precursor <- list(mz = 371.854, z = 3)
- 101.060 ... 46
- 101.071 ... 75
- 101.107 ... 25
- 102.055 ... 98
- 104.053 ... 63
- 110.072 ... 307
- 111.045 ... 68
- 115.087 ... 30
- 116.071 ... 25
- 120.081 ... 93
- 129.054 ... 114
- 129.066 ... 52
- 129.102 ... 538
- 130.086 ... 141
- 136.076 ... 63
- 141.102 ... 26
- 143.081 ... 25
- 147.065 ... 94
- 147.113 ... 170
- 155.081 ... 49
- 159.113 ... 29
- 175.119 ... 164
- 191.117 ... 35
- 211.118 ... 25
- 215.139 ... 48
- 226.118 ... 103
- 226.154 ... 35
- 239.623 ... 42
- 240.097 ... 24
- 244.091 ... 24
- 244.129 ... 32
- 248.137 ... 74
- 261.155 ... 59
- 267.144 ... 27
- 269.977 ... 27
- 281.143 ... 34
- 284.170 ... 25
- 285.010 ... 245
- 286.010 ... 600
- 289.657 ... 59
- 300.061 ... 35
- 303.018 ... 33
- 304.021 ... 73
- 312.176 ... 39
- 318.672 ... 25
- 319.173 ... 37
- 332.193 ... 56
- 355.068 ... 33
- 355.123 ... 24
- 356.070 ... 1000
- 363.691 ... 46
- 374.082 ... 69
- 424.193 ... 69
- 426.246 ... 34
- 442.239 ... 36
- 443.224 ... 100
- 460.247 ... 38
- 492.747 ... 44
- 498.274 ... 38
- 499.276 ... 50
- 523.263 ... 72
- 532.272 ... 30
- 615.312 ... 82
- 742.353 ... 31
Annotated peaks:
y1	147.113
y2	261.155
y3	332.193
y4	460.247
b4	424.193
b5	523.263
y1-H2O	129.102
y1-NH3	130.086
y2-NH3	244.129
y4-H2O	442.239
y4-NH3	443.224
Q immonium	101.071
K immonium	101.107
M immonium	104.053
H immonium	110.072
Ranked matches:
  GTHQVMQANK | 0.99
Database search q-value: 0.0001
Taxon: Mus musculus

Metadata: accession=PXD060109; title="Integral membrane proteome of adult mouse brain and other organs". Organism of origin: Mus musculus. Sample details: genotype: wild type; material: kidney; extract: integral membrane fraction (carbonate-extracted); time: adult. The protease here was trypsin.